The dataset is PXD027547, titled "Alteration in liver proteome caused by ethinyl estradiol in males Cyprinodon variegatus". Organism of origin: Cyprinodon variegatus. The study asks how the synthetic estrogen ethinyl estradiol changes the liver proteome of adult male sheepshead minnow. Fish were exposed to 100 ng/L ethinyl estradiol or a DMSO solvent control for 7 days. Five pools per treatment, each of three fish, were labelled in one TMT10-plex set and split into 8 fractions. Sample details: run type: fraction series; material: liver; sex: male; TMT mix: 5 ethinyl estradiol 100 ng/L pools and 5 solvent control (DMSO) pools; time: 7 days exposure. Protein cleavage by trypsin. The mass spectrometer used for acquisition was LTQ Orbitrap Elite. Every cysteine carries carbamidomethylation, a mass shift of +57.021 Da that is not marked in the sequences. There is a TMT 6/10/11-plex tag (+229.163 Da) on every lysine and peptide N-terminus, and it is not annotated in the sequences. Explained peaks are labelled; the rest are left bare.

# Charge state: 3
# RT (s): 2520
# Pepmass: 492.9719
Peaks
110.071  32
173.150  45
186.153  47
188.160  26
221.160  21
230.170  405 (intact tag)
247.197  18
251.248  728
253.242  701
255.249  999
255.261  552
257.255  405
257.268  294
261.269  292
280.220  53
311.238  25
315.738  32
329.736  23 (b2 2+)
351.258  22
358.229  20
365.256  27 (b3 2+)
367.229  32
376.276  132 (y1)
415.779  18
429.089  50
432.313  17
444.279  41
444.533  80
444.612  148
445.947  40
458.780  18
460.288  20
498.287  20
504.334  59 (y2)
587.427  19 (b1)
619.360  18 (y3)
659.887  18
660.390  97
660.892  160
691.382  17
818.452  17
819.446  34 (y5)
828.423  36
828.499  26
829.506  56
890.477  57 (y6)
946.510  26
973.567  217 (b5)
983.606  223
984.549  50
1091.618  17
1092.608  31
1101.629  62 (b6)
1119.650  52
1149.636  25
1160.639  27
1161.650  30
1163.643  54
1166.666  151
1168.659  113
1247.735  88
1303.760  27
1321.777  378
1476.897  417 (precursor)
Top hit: KAAEDQK (prob. 90%)
Modifications: only the fixed ones
Molecular formula: C56[13C]12H116N13[15N]3O19
Calculated monoisotopic mass: 1475.8916 Da
Share of listed intensity explained: 18%
Bond coverage: 6 of 6
Measured neutral mass: 1475.894 Da